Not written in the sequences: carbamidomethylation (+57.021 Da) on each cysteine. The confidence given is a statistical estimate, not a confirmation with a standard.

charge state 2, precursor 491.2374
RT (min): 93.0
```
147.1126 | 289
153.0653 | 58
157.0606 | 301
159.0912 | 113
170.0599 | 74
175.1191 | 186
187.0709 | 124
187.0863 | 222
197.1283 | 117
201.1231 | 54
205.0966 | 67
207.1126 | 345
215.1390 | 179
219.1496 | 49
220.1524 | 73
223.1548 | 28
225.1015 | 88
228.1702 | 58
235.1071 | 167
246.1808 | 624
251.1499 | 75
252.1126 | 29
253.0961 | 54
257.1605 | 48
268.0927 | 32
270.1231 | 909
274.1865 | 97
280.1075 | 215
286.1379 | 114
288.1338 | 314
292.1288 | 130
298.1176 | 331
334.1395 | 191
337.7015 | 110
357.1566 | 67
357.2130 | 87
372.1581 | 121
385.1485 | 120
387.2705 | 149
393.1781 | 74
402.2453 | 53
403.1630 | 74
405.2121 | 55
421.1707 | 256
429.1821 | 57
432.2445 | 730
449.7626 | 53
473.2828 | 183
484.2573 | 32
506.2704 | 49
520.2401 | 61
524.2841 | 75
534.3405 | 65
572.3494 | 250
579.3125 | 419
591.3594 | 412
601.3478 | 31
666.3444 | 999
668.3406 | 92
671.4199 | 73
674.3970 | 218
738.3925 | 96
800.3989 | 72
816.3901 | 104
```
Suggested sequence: EWSFGEVK
Confidence: 99%
Molecular formula: C46H64N10O14
Theoretical neutral mass: 980.4603 Da
Error: -0.1 ppm
Species: Bdellovibrio bacteriovorus
Explained peaks:
y1	147.1126
y2	246.1808
y4	432.2445
y5	579.3125
y6	666.3444
b3	403.1630
y2-H2O	228.1702
y3-H2O	357.2130
b2-H2O	298.1176
b3-H2O	385.1485
a2	288.1338
internal GEV	286.1379
internal SFG	292.1288
internal FGE	334.1395
internal SFGE	421.1707
immonium W	159.0912

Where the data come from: Sample details: organism: Bdellovibrio bacteriovorus; material: cells; extract: whole cell extract; method: Q Exactive, HCD, 120 min gradient. Protease for the digest: trypsin. MS2 fragmentation method: HCD.